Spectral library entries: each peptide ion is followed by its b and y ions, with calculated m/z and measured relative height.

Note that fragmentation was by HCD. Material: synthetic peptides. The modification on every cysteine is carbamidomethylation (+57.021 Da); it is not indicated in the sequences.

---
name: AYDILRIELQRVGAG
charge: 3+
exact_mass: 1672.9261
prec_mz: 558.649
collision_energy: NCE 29
mz_values: [147.076, 204.098, 235.108, 303.166, 350.135, 350.709, 366.706, 459.267, 463.219, 487.769, 549.823, 587.326, 606.365, 662.907, 686.391, 700.410, 720.420, 732.404, 735.925, 764.436, 799.954, 801.952, 829.453, 845.488, 942.537, 974.531]
intensity_values: [0.003, 0.002, 0.070, 0.002, 0.059, 0.003, 0.005, 0.009, 0.004, 0.002, 0.040, 0.016, 0.156, 0.191, 0.006, 0.026, 1.000, 0.005, 0.002, 0.005, 0.004, 0.092, 0.009, 0.002, 0.008, 0.004]
label: ["y2", "y3", "b2", "y4", "b3", "y7++", "b6++", "y5", "b4", "b8++", "y10++", "y6", "y11++", "y12++", "b11++", "y7", "y13++", "b6", "b12++", "b13++", "b14++", "y14++", "y8", "b7", "y9", "b8"]

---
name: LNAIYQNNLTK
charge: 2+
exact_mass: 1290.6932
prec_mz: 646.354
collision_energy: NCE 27
mz_values: [147.113, 228.134, 248.160, 299.171, 359.198, 361.245, 412.255, 440.730, 475.287, 497.272, 532.790, 575.319, 589.330, 589.812, 703.377, 717.389, 817.420, 880.452, 931.463, 993.536, 1044.547, 1064.573, 1145.595, 1178.616]
intensity_values: [0.037, 0.531, 0.077, 0.790, 0.002, 0.025, 0.095, 0.054, 0.033, 0.024, 0.021, 0.015, 0.117, 0.025, 0.008, 0.195, 0.009, 1.000, 0.007, 0.272, 0.008, 0.323, 0.002, 0.040]
label: ["y1", "b2", "y2", "b3", "y6++", "y3", "b4", "y7++", "y4", "y8++", "y9++", "b5", "y5", "y10++", "b6", "y6", "b7", "y7", "b8", "y8", "b9", "y9", "b10", "y10"]

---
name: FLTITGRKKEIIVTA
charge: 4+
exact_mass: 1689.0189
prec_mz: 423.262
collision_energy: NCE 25
mz_values: [191.103, 261.160, 362.207, 387.242, 403.255, 467.626, 500.648, 534.331, 557.851, 608.375, 644.393, 700.935, 750.469]
intensity_values: [0.781, 1.000, 0.158, 0.103, 0.021, 0.113, 0.161, 0.217, 0.028, 0.035, 0.098, 0.400, 0.344]
label: ["y2", "b2", "b3", "y7++", "y4", "b12+++", "b13+++", "b14+++", "y10++", "y11++", "b11++", "b12++", "b13++"]

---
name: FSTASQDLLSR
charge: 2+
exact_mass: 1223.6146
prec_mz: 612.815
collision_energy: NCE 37
mz_values: [175.119, 235.108, 262.151, 336.155, 366.206, 375.235, 407.193, 409.722, 488.319, 539.280, 603.346, 731.405, 818.437, 889.474, 990.521, 1077.553]
intensity_values: [0.239, 0.182, 0.272, 0.030, 0.004, 0.250, 0.005, 0.009, 0.695, 0.011, 0.446, 0.301, 1.000, 0.559, 0.414, 0.253]
label: ["y1", "b2", "y2", "b3", "y6++", "y3", "b4", "y7++", "y4", "y10++", "y5", "y6", "y7", "y8", "y9", "y10"]

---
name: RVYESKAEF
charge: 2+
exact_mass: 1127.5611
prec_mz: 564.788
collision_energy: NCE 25
mz_values: [166.086, 256.177, 295.129, 366.166, 382.208, 417.727, 419.240, 482.248, 494.261, 548.283, 581.293, 635.315, 710.336, 763.410, 834.447, 873.399, 963.489, 972.467]
intensity_values: [0.053, 0.017, 0.078, 0.062, 0.029, 0.135, 0.032, 1.000, 0.024, 0.181, 0.068, 0.118, 0.008, 0.275, 0.227, 0.008, 0.020, 0.009]
label: ["y1", "b2", "y2", "y3", "b6++", "b7++", "b3", "b8++", "y4", "b4", "y5", "b5", "y6", "b6", "b7", "y7", "b8", "y8"]

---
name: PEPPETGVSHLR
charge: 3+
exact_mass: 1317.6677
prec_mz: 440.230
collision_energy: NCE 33
mz_values: [175.119, 213.135, 227.103, 256.651, 288.203, 306.185, 324.155, 334.696, 385.219, 421.208, 425.262, 449.741, 498.267, 512.294, 546.793, 550.251, 611.362, 668.384, 708.320, 769.432, 898.474, 995.527]
intensity_values: [0.164, 0.065, 0.650, 0.113, 0.112, 0.025, 0.203, 0.040, 0.057, 0.048, 0.139, 0.032, 0.735, 0.549, 1.000, 0.025, 0.088, 0.259, 0.107, 0.397, 0.179, 0.301]
label: ["y1", "y3++", "b2", "y4++", "y2", "y5++", "b3", "y6++", "y7++", "b4", "y3", "y8++", "y9++", "y4", "y10++", "b5", "y5", "y6", "b7", "y7", "y8", "y9"]

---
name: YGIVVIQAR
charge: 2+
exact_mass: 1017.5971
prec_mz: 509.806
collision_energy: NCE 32
mz_values: [175.119, 221.092, 246.156, 334.176, 374.215, 433.245, 487.299, 532.313, 586.367, 685.436, 798.520, 855.541]
intensity_values: [0.215, 0.348, 0.045, 0.447, 0.157, 0.165, 0.526, 0.047, 1.000, 0.934, 0.085, 0.260]
label: ["y1", "b2", "y2", "b3", "y3", "b4", "y4", "b5", "y5", "y6", "y7", "y8"]

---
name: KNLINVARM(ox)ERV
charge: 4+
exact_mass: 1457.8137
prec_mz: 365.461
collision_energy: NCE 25
mz_values: [118.086, 235.160, 243.145, 274.187, 292.182, 292.829, 330.843, 353.687, 356.229, 368.538, 389.205, 403.230, 438.740, 469.313, 495.761, 552.303, 583.356]
intensity_values: [0.014, 0.007, 0.043, 0.014, 0.006, 0.012, 0.009, 0.046, 0.496, 0.004, 0.391, 0.006, 0.283, 0.082, 1.000, 0.013, 0.065]
label: ["y1", "b4++", "b2", "y2", "b5++", "y7+++", "y8+++", "y5++", "b3", "y9+++", "y6++", "y3", "y7++", "b4", "y8++", "y9++", "b5"]

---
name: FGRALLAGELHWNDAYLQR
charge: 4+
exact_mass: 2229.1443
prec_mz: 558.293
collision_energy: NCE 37
mz_values: [175.119, 273.163, 303.178, 361.198, 416.262, 432.235, 533.259, 545.319, 579.325, 583.327, 601.789, 650.362, 658.404, 676.367, 729.441, 733.389, 751.363, 765.389, 786.462, 786.881, 790.902, 879.432, 915.505, 1028.589, 1065.511, 1202.570]
intensity_values: [0.542, 0.056, 0.475, 0.232, 0.790, 0.269, 0.053, 1.000, 0.894, 0.238, 0.449, 0.503, 0.661, 0.129, 0.109, 0.098, 0.220, 0.207, 0.080, 0.159, 0.506, 0.566, 0.188, 0.196, 0.897, 0.132]
label: ["y1", "b5++", "y2", "b3", "y3", "b4", "y8++", "b5", "y4", "b11++", "y9++", "y5", "b6", "b12++", "b7", "b13++", "y12++", "y6", "b8", "y13++", "b14++", "y7", "b9", "b10", "y8", "y9"]

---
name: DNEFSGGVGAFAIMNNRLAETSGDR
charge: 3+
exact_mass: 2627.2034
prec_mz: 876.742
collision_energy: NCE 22
mz_values: [175.119, 230.077, 359.120, 506.188, 535.247, 559.781, 593.220, 616.803, 650.242, 682.323, 707.263, 738.865, 774.383, 806.332, 847.918, 848.411, 883.436, 911.947, 934.390, 961.481, 989.992, 1018.503, 1062.019, 1135.553, 1200.074]
intensity_values: [0.037, 0.342, 0.647, 0.189, 0.018, 0.017, 0.120, 0.031, 0.026, 0.111, 0.029, 0.062, 0.086, 0.094, 0.165, 0.172, 0.107, 0.828, 0.027, 0.130, 0.255, 0.639, 1.000, 0.463, 0.080]
label: ["y1", "b2", "b3", "b4", "y5", "y10++", "b5", "y11++", "b6", "y12++", "b7", "y13++", "y14++", "b8", "y15++", "y8", "y16++", "y17++", "b10", "y18++", "y19++", "y20++", "y21++", "y22++", "y23++"]

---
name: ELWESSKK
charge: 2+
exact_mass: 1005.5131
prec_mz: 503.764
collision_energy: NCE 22
mz_values: [147.113, 243.134, 362.240, 382.701, 429.213, 439.243, 449.272, 558.256, 578.314, 645.288, 764.394, 860.415]
intensity_values: [0.163, 0.383, 0.082, 0.419, 0.076, 0.105, 0.359, 0.028, 0.507, 0.027, 1.000, 0.030]
label: ["y1", "b2", "y3", "y6++", "b3", "y7++", "y4", "b4", "y5", "b5", "y6", "b7"]

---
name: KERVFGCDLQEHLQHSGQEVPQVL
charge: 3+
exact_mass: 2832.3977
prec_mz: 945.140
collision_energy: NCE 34
mz_values: [132.102, 231.170, 258.145, 359.229, 414.246, 456.282, 496.735, 553.277, 617.306, 750.357, 806.899, 870.928, 939.457, 982.973, 992.462, 1011.484, 1075.513, 1105.546, 1140.035, 1189.569, 1233.604]
intensity_values: [0.106, 0.210, 0.048, 0.070, 0.078, 1.000, 0.105, 0.094, 0.158, 0.308, 0.327, 0.463, 0.376, 0.210, 0.308, 0.139, 0.214, 0.094, 0.997, 0.487, 0.123]
label: ["y1", "y2", "b2", "y3", "b3", "y4", "b8++", "b9++", "b10++", "b12++", "b13++", "b14++", "b15++", "b16++", "b8", "b17++", "b18++", "b9", "b19++", "b20++", "b10"]